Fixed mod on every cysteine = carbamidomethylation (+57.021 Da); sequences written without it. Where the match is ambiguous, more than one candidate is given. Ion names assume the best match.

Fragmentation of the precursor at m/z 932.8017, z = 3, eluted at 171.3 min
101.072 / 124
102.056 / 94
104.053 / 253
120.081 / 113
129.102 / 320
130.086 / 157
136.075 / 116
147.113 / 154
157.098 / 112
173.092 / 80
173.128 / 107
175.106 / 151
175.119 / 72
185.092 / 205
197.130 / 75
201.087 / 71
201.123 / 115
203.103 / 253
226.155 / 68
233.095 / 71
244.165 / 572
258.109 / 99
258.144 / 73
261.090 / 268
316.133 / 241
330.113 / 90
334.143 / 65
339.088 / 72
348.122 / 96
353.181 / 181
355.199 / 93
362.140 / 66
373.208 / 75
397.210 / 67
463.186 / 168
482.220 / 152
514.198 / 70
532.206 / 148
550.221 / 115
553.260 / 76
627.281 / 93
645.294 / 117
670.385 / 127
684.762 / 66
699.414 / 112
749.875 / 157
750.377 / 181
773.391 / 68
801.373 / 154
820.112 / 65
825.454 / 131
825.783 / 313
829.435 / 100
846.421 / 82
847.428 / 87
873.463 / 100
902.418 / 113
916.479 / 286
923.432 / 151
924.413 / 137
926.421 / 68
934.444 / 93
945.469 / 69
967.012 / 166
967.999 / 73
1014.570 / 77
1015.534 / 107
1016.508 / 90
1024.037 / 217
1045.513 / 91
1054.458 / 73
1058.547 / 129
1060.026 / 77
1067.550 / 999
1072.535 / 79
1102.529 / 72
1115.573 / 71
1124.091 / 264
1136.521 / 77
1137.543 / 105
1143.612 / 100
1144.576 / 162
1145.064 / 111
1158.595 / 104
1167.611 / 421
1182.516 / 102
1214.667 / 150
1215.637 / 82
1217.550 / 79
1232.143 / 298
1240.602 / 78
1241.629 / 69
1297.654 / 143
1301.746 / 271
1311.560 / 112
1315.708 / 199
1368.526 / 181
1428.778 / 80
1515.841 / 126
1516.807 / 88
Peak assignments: y1 (147.113) | y2 (244.165) | y3 (373.208) | y9 (1014.570) | y10 (1143.612) | y11 (1214.667) | y12 (1315.708) | y13 (1428.778) | y14 (1515.841) | y17(2+) (916.479) | y18(2+) (967.012) | y19(2+) (1024.037) | y20(2+) (1067.550) | y21(2+) (1124.091) | y22(2+) (1167.611) | y23(2+) (1232.143) | y24(2+) (1297.654) | b2 (203.103) | b3 (334.143) | b4 (463.186) | b5 (550.221) | y1-18 (129.102) | y1-17 (130.086) | y2-18 (226.155) | y3-18 (355.199) | y19-17(2+) (1015.534) | y20-18(2+) (1058.547) | y21-17(2+) (1115.573) | y22-18(2+) (1158.595) | b2-18 (185.092) | b3-18 (316.133) | b5-18 (532.206) | b6-18 (645.294) | a2 (175.106) | internal TA (173.092) | internal SI-28 (173.128) | internal AE (201.087) | internal SI (201.123) | internal TM (233.095) | internal ME (261.090) | internal MES-18 (330.113) | internal MES (348.122) | internal TME (362.140) | Imm-Q (101.072) | Imm-E (102.056) | Imm-M (104.053)
Plausible peptides:
1. TTMESISNTSTQSLTAETKDIALEPK: almost certain
Chemical formula: C116H198N30O47S
Precursor error: +3.1 ppm
Matched intensity: 59%
Organism: Homo sapiens

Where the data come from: Organism(s): Homo sapiens. Fragmentation = HCD.